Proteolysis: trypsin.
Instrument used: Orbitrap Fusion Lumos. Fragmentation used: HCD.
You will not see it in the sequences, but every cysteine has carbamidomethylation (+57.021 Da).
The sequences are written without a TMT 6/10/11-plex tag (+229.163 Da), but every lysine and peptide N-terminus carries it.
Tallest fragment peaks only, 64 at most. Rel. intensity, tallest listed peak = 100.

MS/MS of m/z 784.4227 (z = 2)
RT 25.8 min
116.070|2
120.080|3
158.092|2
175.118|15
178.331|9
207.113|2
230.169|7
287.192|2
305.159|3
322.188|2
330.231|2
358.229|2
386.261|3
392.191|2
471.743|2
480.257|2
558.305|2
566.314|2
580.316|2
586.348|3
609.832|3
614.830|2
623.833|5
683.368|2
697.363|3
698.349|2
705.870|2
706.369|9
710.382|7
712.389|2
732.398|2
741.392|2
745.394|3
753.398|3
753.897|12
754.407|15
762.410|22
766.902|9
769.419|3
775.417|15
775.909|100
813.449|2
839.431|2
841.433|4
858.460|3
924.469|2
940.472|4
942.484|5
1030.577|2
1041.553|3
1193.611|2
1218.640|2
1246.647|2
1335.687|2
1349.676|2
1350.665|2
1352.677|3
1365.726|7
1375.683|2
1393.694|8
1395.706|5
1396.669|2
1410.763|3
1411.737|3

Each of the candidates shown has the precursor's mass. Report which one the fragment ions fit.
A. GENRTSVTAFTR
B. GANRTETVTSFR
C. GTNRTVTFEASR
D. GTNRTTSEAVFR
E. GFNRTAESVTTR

Choose B, GANRTETVTSFR.

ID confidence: 99%
Annotation:
175.118 y1 +R
322.188 y2 +F
710.382 y6
839.431 y7 +E
940.472 y8 +T
287.192 b1 +G
358.229 b2 +A
858.460 b6
480.257 b7^2+ +T
580.316 b9^2+ +VT
1246.647 b10 +S
623.833 b10^2+
697.363 b11^2+ +F
158.092 y1-NH3
305.159 y2-NH3
392.191 y3-NH3
712.389 b5-NH3
841.433 b6-NH3
942.484 b7-NH3
471.743 b7-NH3^2+
1041.553 b8-NH3
614.830 b10-H2O^2+
330.231 a2
775.417 precursor-H2O^2+
775.909 precursor-NH3^2+
120.080 imm F
230.169 intact tag